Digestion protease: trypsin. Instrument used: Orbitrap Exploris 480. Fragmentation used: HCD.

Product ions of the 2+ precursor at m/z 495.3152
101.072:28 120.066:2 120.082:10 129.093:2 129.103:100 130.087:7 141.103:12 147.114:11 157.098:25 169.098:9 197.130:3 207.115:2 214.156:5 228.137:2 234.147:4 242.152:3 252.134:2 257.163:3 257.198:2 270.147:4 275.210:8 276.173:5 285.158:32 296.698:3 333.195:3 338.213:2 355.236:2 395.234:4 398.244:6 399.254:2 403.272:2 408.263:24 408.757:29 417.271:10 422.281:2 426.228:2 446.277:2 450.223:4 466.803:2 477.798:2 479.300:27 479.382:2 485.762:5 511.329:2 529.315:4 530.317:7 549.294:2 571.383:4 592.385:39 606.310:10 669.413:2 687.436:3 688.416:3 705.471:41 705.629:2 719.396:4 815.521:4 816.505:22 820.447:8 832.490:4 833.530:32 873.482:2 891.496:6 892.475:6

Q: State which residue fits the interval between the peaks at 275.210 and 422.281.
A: Gap: 147.071 | Match: phenylalanine (F) | Residue mass: 147.068

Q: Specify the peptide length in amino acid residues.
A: A total of 9 residues.

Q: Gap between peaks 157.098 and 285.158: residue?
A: Spacing 128.060 -> glutamine (Q), residue mass 128.059.

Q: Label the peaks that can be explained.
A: Imm-Q = 101.072 | Imm-F = 120.082 | a2 = 129.103 | y1-17 = 130.087 | y1 = 147.114 | b2 = 157.098 | int QI-28 = 214.156 | int VQ = 228.137 | int QI = 242.152 | a3 = 257.163 | y2-18 = 257.198 | y2 = 275.210 | int FK = 276.173 | b3 = 285.158 | y5^2+ = 296.698 | int GFK = 333.195 | int QIL = 355.236 | b4 = 398.244 | y7-17^2+ = 408.757 | y7^2+ = 417.271 | y3 = 422.281 | int LGFK = 446.277 | y8^2+ = 466.803 | y4 = 479.300 | b5 = 511.329 | y5 = 592.385 | y6 = 705.471 | y7-17 = 816.505 | y7 = 833.530

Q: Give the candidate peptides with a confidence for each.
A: GVQILGFKK
Reliability: firm, 99%

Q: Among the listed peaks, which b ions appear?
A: b2, b3, b4 and b5.

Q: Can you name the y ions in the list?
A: y1, y2, y3, y4, y5, y6, y7 and y8.

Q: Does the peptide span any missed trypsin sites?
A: The enzyme failed to cut after K8, giving a count of 1.